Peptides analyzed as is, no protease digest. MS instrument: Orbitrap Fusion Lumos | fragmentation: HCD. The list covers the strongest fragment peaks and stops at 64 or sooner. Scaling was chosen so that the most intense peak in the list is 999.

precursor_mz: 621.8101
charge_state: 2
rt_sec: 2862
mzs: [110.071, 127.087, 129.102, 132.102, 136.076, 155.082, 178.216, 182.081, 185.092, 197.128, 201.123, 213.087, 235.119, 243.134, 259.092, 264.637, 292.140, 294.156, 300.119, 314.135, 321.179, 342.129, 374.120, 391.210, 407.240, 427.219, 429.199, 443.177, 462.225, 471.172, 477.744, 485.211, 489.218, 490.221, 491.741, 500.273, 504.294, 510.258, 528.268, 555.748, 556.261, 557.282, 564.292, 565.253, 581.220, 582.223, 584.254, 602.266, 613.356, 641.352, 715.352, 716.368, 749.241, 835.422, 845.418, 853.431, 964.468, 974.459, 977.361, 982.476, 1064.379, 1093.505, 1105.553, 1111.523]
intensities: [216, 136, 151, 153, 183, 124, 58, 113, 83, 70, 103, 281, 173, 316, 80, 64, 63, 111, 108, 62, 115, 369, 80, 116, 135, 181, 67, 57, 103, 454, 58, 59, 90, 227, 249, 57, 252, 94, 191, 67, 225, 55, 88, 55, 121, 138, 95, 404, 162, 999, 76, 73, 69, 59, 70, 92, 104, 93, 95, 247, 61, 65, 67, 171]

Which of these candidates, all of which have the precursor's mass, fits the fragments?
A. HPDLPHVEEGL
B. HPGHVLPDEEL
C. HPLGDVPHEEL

Chosen: B (HPGHVLPDEEL).

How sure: confident
Annotated peaks:
mz,ion
110.071,immonium H
127.087,PG-CO internal
132.102,y1
155.082,PG internal
185.092,PD-CO internal
213.087,PD internal
235.119,b2
243.134,y2-H2O
259.092,EE internal
264.637,b5²⁺
292.140,b3
294.156,GHV internal
321.179,b6²⁺
342.129,PDE internal
374.120,DEE internal
391.210,PGHV internal
407.240,GHVL internal
427.219,b8²⁺
429.199,b4
471.172,PDEE internal
491.741,b9²⁺
500.273,a5
504.294,PGHVL internal
510.258,b5-H2O
528.268,b5
556.261,b10²⁺
584.254,y5-H2O
602.266,y5
613.356,a6
641.352,b6
715.352,y6
835.422,b8-H2O
853.431,b8
964.468,b9-H2O
982.476,b9
1093.505,b10-H2O
1105.553,y10
1111.523,b10